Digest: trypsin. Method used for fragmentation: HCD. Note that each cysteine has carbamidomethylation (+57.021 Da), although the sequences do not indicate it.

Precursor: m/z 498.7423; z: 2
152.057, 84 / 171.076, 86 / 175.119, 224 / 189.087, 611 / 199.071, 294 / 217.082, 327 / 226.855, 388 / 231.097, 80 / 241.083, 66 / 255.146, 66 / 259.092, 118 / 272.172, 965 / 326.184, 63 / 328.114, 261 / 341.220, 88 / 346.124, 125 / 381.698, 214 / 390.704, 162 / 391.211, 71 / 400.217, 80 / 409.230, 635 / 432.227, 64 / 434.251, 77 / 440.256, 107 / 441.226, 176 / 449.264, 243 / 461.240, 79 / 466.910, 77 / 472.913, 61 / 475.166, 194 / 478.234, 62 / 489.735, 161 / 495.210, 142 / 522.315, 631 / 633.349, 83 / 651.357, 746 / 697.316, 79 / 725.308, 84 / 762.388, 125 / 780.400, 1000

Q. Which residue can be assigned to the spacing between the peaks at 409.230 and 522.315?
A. Measured gap 113.085 versus residue mass 113.084: a match to leucine or isoleucine (L/I).

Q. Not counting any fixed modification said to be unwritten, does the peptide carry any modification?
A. No, none.

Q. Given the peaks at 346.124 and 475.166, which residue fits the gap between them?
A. gap=129.042; residue=glutamate (E); residue mass=129.043

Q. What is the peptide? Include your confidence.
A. DTEELHPR (almost certain)

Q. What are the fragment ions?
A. 175.119 = y1; 189.087 = a2; 199.071 = b2-H2O; 217.082 = b2; 231.097 = internal TE; 241.083 = internal EE-H2O; 255.146 = y2-NH3; 259.092 = internal EE; 272.172 = y2; 326.184 = y5++; 328.114 = b3-H2O; 346.124 = b3; 381.698 = y6-H2O++; 390.704 = y6++; 409.230 = y3; 432.227 = y7-H2O++; 441.226 = y7++; 475.166 = b4; 489.735 = prec-H2O++; 522.315 = y4; 633.349 = y5-H2O; 651.357 = y5; 697.316 = a6; 725.308 = b6; 762.388 = y6-H2O; 780.400 = y6

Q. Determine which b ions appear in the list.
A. b2, b3, b4 and b6.

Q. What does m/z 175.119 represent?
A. At m/z 175.119 the ion is y1, which denotes the last residue (R), charge 1+.

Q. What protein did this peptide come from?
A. Isoleucine--tRNA ligase (ileS, Q8XA49), residues 481 to 488.